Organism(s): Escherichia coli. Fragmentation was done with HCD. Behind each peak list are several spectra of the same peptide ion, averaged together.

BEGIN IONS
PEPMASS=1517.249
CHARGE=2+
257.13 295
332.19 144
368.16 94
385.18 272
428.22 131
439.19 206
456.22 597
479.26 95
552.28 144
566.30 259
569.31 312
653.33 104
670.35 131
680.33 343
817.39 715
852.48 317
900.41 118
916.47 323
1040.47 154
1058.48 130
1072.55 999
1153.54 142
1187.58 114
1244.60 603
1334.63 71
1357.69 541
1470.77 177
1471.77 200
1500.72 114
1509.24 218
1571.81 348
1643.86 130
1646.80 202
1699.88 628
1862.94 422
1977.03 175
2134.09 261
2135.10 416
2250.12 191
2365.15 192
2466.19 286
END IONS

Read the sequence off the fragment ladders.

The precursor is at m/z 1517.249, its charge is 2+, and its neutral mass is 3032.483 Da.

y series, reading in from the C-terminus, initial value water plus a proton (19.018):
y ion 332.19: +313.17 = an open gap
y ion 479.26: +147.07 = F
y ion 566.30: +87.04 = S
y ion 680.33: +114.03 = N
y ion 817.39: +137.06 = H
y ion 916.47: +99.08 = V
y ion 1072.55: +156.08 = possibly G + V
y ion 1187.58: +115.03 = D
y ion 1244.60: +57.02 = G
y ion 1357.69: +113.09 = L/I
y ion 1470.77: +113.08 = L/I
y ion 1571.81: +101.04 = T
y ion 1699.88: +128.07 = possibly Q, or A + G
y ion 1862.94: +163.06 = Y
y ion 2134.09: +271.15 = an open gap
Last y -> MH+ (whole peptide): 899.40 = an open gap

b series read N-terminus first; origin at a proton (1.007):
b ion 257.13: +256.12 = a gap consistent with Q + Q
b ion 385.18: +128.05 = Q
b ion 456.22: +71.04 = A
b ion 569.31: +113.09 = L/I
b ion 670.35: +101.04 = T
b ion 900.41: +230.06 = a gap consistent with D + D
b ion 1058.48: +158.07 = possibly A + S, or G + T
b ion 1334.63: +276.15 = possibly L/I + Y

b 1058.48 plus y 1862.94 differs from the neutral mass plus two protons by 113.08 = L/I

Reading, N- to C-terminus: [gap 256.12]QALT[gap 230.06][gap 158.07]LY[gap 128.07]TLLGD[gap 156.08]VHNSF[gap 313.17] (unresolved stretches are given as masses). Read L as L or I.

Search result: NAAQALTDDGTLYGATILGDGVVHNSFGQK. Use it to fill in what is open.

256.12 Da is NAA, whose residues add up to 256.117.
230.06 Da is DD, whose residues add up to 230.054.
158.07 Da is GT, whose residues add up to 158.069.
128.07 Da is GA, whose residues add up to 128.059.
156.08 Da is GV, whose residues add up to 156.090.
313.17 Da is GQK, whose residues add up to 313.175.
The whole peptide comes to 3032.484 Da, against 3032.483 measured.

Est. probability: 99%
Peak identities:
1072.55 y10
817.39 y7
1699.88 y17
1244.60 y12
456.22 b5
1357.69 y13
1862.94 y18
2135.10 y21 isotope
1571.81 y15
680.33 y6
916.47 y8
569.31 b6
257.13 b3
385.18 b4
2134.09 y21
566.30 y5
439.19 b5-NH3
1471.77 y14 isotope
1470.77 y14
1040.47 b11-H2O
552.28 b6-NH3
332.19 y3
1153.54 b12-H2O
670.35 b7
1058.48 b11
900.41 b9
1187.58 y11
653.33 b7-NH3
479.26 y4
368.16 b4-NH3
1334.63 b13